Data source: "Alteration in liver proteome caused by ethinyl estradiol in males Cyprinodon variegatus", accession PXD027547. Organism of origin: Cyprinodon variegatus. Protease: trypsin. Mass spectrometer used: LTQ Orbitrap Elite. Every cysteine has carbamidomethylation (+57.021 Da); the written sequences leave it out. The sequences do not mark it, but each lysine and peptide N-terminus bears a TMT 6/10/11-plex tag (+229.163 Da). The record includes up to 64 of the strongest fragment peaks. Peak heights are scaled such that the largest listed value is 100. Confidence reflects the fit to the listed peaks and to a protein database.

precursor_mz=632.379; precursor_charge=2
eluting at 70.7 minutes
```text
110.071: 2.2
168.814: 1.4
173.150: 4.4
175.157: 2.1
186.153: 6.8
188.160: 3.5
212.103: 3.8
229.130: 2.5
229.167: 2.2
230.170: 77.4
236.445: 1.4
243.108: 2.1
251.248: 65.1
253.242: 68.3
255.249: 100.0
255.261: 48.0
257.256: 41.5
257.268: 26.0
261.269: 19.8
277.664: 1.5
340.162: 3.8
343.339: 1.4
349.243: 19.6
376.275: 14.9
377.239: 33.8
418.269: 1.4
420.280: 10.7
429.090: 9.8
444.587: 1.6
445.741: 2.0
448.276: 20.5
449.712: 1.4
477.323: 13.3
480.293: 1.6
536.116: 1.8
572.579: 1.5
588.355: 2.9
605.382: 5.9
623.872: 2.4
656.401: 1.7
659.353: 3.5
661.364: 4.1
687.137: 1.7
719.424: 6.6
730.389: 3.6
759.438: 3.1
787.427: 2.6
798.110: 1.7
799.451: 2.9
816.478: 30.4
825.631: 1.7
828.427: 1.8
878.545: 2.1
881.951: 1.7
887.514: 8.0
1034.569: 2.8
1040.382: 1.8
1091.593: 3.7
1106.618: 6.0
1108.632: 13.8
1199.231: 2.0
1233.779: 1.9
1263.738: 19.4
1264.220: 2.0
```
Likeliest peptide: FAPNQTK
Assignment confidence: 99%
Molecular formula: C52[13C]8H96N12[15N]2O15; Matched intensity: 36%; Bond coverage: 6 of 6; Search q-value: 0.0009; Protein: Erythrocyte membrane protein band 4.1 like 3 (EPB41L3, A0A3Q2CCQ3); Location: 189-195; Taxon: Cyprinodon variegatus; Order not fixed by the main ion series: none
Peak identities: 376.275 y1, 477.323 y2, 605.382 y3, 719.424 y4, 816.478 y5, 887.514 y6, 377.239 b1, 448.276 b2, 787.427 b5, 588.355 y3-17, 799.451 y5-17, 349.243 a1, 420.280 a2, 759.438 a5, 1263.738 precursor, 340.162 internal-PNQ, 230.170 cleaved tag